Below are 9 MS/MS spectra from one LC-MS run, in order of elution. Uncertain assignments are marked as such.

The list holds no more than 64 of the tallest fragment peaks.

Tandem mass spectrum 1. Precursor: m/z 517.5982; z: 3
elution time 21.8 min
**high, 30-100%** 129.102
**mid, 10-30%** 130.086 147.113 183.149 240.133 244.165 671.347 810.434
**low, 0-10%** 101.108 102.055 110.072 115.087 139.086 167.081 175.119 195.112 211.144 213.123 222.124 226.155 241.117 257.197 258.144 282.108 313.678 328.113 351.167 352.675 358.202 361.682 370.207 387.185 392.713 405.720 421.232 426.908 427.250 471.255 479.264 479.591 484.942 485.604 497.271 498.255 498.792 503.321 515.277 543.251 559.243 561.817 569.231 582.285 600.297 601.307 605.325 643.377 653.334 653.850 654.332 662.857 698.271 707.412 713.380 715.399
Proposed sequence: KEEKKPIETGS(ph)PK, probability 0.85 / KEEKKPIET(ph)GSPK, probability 0.10
The doubt is over which residue is modified.
Fragment annotation (first sequence):
m/z 101.108: a1
m/z 102.055: imm(E)
m/z 129.102: y1-H2O
m/z 130.086: y1-NH3
m/z 147.113: y1
m/z 226.155: y2-H2O
m/z 240.133: b2-H2O
m/z 241.117: b2-NH3
m/z 244.165: y2
m/z 258.144: b2
m/z 313.678: b5-NH3^2
m/z 370.207: y4-H3PO4
m/z 387.185: b3
m/z 405.720: y8-H3PO4^2
m/z 471.255: y5-H3PO4
m/z 484.942: precursor-H3PO4^3
m/z 497.271: b4-H2O
m/z 498.255: b4-NH3
m/z 515.277: b4
m/z 561.817: b10-H2O^2
m/z 569.231: y5
m/z 600.297: y6-H3PO4
m/z 605.325: b11-H3PO4^2
m/z 643.377: b5
m/z 653.850: b12-H3PO4^2
m/z 662.857: y12-H3PO4^2
m/z 698.271: y6
m/z 713.380: y7-H3PO4
m/z 810.434: y8-H3PO4

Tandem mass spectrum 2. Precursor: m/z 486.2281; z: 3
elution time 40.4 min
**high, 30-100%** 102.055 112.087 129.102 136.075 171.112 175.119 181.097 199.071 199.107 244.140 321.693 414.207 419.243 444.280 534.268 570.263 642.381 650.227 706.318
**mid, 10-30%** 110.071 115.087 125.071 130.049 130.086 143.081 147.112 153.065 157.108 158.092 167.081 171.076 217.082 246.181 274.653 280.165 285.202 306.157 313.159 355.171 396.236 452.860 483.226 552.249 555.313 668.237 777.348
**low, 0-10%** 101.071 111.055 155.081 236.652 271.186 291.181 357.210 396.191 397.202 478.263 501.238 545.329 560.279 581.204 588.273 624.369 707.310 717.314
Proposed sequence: RSS(ph)TSSEPTPTVK, probability 0.70 / RSST(ph)SSEPTPTVK, probability 0.10 / RSSTS(ph)SEPTPTVK, probability 0.05
The doubt is over which residue is modified.
Fragment annotation (first sequence):
m/z 102.055: imm(E)
m/z 112.087: imm(R-NH3)
m/z 129.102: y1-H2O
m/z 130.086: y1-NH3
m/z 147.112: y1
m/z 244.140: b2
m/z 246.181: y2
m/z 313.159: b3-H3PO4
m/z 321.693: y6^2
m/z 414.207: b4-H3PO4
m/z 444.280: y4
m/z 501.238: b5-H3PO4
m/z 545.329: y5
m/z 581.204: b5-H2O
m/z 588.273: b6-H3PO4
m/z 624.369: y6-H2O
m/z 642.381: y6
m/z 668.237: b6-H2O
m/z 717.314: b7-H3PO4

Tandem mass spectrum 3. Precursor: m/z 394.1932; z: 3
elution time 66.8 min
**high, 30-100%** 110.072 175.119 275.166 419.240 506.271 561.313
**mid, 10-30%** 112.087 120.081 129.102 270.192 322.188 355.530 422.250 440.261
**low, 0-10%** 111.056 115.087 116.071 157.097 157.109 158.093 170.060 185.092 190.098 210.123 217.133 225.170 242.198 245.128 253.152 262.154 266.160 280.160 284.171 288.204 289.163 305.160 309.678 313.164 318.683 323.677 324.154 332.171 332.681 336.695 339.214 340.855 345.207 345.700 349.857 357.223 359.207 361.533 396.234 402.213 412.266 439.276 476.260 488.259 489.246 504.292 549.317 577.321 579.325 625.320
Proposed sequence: RLST(ph)HSPFR, probability 0.70 / RLS(ph)THSPFR, probability 0.30
The doubt is over which residue is modified.
Fragment annotation (first sequence):
m/z 110.072: imm(H)
m/z 112.087: imm(R-NH3)
m/z 120.081: imm(F)
m/z 157.097: internal-SP-CO
m/z 157.109: y1-H2O
m/z 158.093: y1-NH3
m/z 175.119: y1
m/z 185.092: internal-SP
m/z 210.123: y3^2
m/z 242.198: a2
m/z 245.128: y4-NH3^2
m/z 270.192: b2
m/z 289.163: b5-H3PO4^2
m/z 305.160: y2-NH3
m/z 313.164: y5-H2O^2
m/z 322.188: y2
m/z 332.681: b6-H3PO4^2
m/z 339.214: b3-H2O
m/z 357.223: b3
m/z 361.533: precursor-H3PO4^3
m/z 402.213: y3-NH3
m/z 419.240: y3
m/z 440.261: b4-H3PO4
m/z 488.259: y4-H2O
m/z 489.246: y4-NH3
m/z 506.271: y4
m/z 577.321: b5-H3PO4
m/z 625.320: y5-H2O

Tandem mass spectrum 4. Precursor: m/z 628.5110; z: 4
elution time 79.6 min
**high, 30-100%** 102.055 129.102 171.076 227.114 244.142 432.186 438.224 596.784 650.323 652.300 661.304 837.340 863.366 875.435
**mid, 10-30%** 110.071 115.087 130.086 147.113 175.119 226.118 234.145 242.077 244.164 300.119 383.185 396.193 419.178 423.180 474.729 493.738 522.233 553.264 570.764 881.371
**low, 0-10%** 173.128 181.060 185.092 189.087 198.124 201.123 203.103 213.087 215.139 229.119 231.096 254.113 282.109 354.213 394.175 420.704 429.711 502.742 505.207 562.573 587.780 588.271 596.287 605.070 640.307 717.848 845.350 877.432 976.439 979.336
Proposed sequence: SRPTS(ph)EGS(ph)DIESTEPQKQC(cam)SK, probability 0.55 / SRPT(ph)SEGS(ph)DIESTEPQKQC(cam)SK, probability 0.30 / SRPT(ph)S(ph)EGSDIESTEPQKQC(cam)SK, probability 0.10
The doubt is over which residue is modified.
Fragment annotation (first sequence):
m/z 102.055: imm(E)
m/z 129.102: y1-H2O
m/z 130.086: y1-NH3
m/z 147.113: y1
m/z 171.076: internal-ST-H2O
m/z 189.087: internal-ST
m/z 198.124: internal-PQ-CO
m/z 201.123: internal-DI-CO
m/z 203.103: internal-TE-CO
m/z 213.087: internal-TE-H2O
m/z 226.118: internal-PQ
m/z 227.114: b2-NH3
m/z 229.119: internal-DI
m/z 231.096: internal-TE
m/z 234.145: y2
m/z 244.142: b2
m/z 354.213: internal-PQK
m/z 394.175: y3
m/z 429.711: y7-NH3^2
m/z 438.224: y7^2
m/z 493.738: y8-H2O^2
m/z 502.742: y8^2
m/z 505.207: y4-NH3
m/z 522.233: y4
m/z 553.264: y9^2
m/z 587.780: y10-H2O^2
m/z 588.271: y10-NH3^2
m/z 596.784: y10^2
m/z 640.307: b6-H3PO4
m/z 650.323: y5
m/z 652.300: y11-H2O^2
m/z 661.304: y11^2
m/z 717.848: y12^2
m/z 875.435: y7

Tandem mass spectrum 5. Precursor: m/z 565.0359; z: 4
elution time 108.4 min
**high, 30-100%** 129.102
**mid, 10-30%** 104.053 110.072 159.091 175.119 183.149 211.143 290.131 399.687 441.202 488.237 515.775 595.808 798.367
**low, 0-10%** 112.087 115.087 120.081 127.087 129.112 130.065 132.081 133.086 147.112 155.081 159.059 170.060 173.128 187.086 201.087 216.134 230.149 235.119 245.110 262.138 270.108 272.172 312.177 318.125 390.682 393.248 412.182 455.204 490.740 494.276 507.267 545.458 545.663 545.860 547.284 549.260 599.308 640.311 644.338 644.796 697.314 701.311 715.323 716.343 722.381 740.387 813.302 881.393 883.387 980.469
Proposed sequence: TKGPDAASKLPLVT(ph)PHTQC(cam)R, probability 0.90
Fragment annotation:
m/z 110.072: imm(H)
m/z 112.087: imm(R-NH3)
m/z 129.112: imm(R)
m/z 175.119: y1
m/z 230.149: b2
m/z 270.108: internal-GPD
m/z 318.125: y2-NH3
m/z 390.682: y6-H2O^2
m/z 399.687: y6^2
m/z 441.202: y7-H3PO4^2
m/z 490.740: y8-H3PO4^2
m/z 547.284: y9-H3PO4^2
m/z 595.808: y10-H3PO4^2
m/z 644.796: y10^2
m/z 701.311: y5
m/z 798.367: y6
m/z 980.469: y8-H3PO4

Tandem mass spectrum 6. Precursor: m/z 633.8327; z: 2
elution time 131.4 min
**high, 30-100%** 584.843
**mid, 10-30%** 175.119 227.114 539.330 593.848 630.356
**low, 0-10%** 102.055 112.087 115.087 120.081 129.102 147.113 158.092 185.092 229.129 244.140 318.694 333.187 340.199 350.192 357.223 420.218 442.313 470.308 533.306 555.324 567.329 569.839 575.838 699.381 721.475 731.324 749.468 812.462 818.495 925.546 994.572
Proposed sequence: SRLLS(ph)PLSSAR, probability 0.99
Fragment annotation:
m/z 112.087: imm(R-NH3)
m/z 158.092: y1-NH3
m/z 175.119: y1
m/z 227.114: b2-NH3
m/z 229.129: y2-NH3
m/z 244.140: b2
m/z 318.694: b6-H3PO4^2
m/z 333.187: y3
m/z 340.199: b3-NH3
m/z 350.192: y7-H3PO4^2
m/z 357.223: b3
m/z 420.218: y4
m/z 442.313: a4
m/z 470.308: b4
m/z 533.306: y5
m/z 539.330: b5-H3PO4
m/z 584.843: precursor-H3PO4^2
m/z 630.356: y6
m/z 699.381: y7-H3PO4
m/z 749.468: b7-H3PO4
m/z 812.462: y8-H3PO4
m/z 925.546: y9-H3PO4
m/z 994.572: b10-H3PO4

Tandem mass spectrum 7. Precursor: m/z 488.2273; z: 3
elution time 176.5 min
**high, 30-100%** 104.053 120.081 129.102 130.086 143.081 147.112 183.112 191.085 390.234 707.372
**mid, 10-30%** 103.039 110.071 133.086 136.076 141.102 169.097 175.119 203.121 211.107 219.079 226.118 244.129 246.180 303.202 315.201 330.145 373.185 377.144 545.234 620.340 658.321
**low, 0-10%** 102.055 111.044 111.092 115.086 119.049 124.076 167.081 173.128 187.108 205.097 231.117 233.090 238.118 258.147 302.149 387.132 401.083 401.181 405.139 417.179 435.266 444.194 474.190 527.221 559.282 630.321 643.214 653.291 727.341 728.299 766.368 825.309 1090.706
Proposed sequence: APS(ph)YSGLSMVSGVK, probability 0.75 / APSYS(ph)GLSMVSGVK, probability 0.25
The doubt is over which residue is modified.
Fragment annotation (first sequence):
m/z 104.053: imm(M)
m/z 129.102: y1-H2O
m/z 130.086: y1-NH3
m/z 136.076: imm(Y)
m/z 141.102: a2
m/z 147.112: y1
m/z 169.097: b2
m/z 187.108: y4-NH3^2
m/z 191.085: internal-SM-CO
m/z 203.121: internal-MV-CO
m/z 219.079: internal-SM
m/z 226.118: internal-VSG-H2O
m/z 231.117: internal-MV
m/z 238.118: b3-H3PO4
m/z 244.129: internal-VSG
m/z 246.180: y2
m/z 303.202: y3
m/z 390.234: y4
m/z 401.181: b4-H3PO4
m/z 545.234: b6-H3PO4
m/z 620.340: y6
m/z 643.214: b6
m/z 658.321: b7-H3PO4
m/z 707.372: y7
m/z 825.309: b8-H2O

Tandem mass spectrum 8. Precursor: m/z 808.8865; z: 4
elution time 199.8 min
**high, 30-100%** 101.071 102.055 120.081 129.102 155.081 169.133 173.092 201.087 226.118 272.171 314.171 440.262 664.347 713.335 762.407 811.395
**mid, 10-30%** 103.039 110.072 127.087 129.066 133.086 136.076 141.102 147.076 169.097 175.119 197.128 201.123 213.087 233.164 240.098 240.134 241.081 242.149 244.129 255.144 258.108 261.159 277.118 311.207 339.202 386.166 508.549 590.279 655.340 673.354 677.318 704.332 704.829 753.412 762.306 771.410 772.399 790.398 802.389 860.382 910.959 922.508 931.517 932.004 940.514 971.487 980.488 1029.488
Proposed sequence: AELFESLQEQPGALPVPGPS(ph)RS(ph)APSSPAPR, probability 0.20 / AELFESLQEQPGALPVPGPSRS(ph)APS(ph)SPAPR, probability 0.20 / AELFESLQEQPGALPVPGPSRS(ph)APSS(ph)PAPR, probability 0.15 / AELFESLQEQPGALPVPGPSRSAPS(ph)S(ph)PAPR, probability 0.10 / something else, probability 0.35
The doubt is over which residue is modified.
Fragment annotation (first sequence):
m/z 101.071: imm(Q)
m/z 102.055: imm(E)
m/z 120.081: imm(F)
m/z 173.092: a2
m/z 175.119: y1
m/z 201.087: b2
m/z 226.118: internal-PGA
m/z 242.149: internal-GAL
m/z 255.144: y2-NH3
m/z 272.171: y2
m/z 314.171: b3
m/z 339.202: internal-PGAL
m/z 386.166: internal-QEQ
m/z 440.262: y4
m/z 508.549: y14^3
m/z 590.279: b5
m/z 677.318: b6
m/z 713.335: y14-H3PO4^2
m/z 762.407: a7
m/z 790.398: b7
m/z 811.395: y16-H3PO4^2
m/z 860.382: y16^2
m/z 980.488: y20-H3PO4^2
m/z 1029.488: y20^2

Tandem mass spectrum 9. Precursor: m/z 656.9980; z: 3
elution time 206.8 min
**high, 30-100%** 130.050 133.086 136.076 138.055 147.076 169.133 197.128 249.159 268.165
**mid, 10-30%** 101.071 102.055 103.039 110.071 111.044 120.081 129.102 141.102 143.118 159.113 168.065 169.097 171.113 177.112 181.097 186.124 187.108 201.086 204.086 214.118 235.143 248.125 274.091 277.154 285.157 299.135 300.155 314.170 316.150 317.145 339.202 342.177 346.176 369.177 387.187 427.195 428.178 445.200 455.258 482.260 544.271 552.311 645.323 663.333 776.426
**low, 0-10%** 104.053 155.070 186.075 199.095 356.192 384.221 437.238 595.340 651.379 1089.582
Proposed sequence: IYSVEALPVAAVNVQS(ph)TQ, probability 0.90
Fragment annotation:
m/z 101.071: imm(Q)
m/z 102.055: imm(E)
m/z 130.050: y1-NH3
m/z 136.076: imm(Y)
m/z 147.076: y1
m/z 248.125: y2
m/z 249.159: a2
m/z 268.165: internal-PVA
m/z 277.154: b2
m/z 285.157: internal-AVN
m/z 300.155: internal-VEA
m/z 314.170: internal-EAL
m/z 316.150: internal-SVE
m/z 317.145: y3-H3PO4
m/z 339.202: internal-PVAA
m/z 342.177: internal-NVQ
m/z 346.176: b3-H2O
m/z 356.192: internal-AAVN
m/z 384.221: internal-AVNV
m/z 387.187: internal-SVEA
m/z 445.200: y4-H3PO4
m/z 544.271: y5-H3PO4
m/z 552.311: internal-PVAAVN
m/z 645.323: b6-H2O
m/z 663.333: b6
m/z 776.426: b7

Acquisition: Sample: Homo sapiens. Cells lysed in guanidine HCl, trypsin digested, desalted on C18, phosphopeptides enriched by Fe3+-IMAC; nanoLC 3.5 h gradient on C18, Q Exactive Plus, data-dependent HCD, label-free. Sample conditions: health: multiple myeloma; strain: AMO-1; extract: phosphopeptide enrichment (Fe3+-IMAC). The sample was digested using trypsin. Measured on Q Exactive Plus (HCD).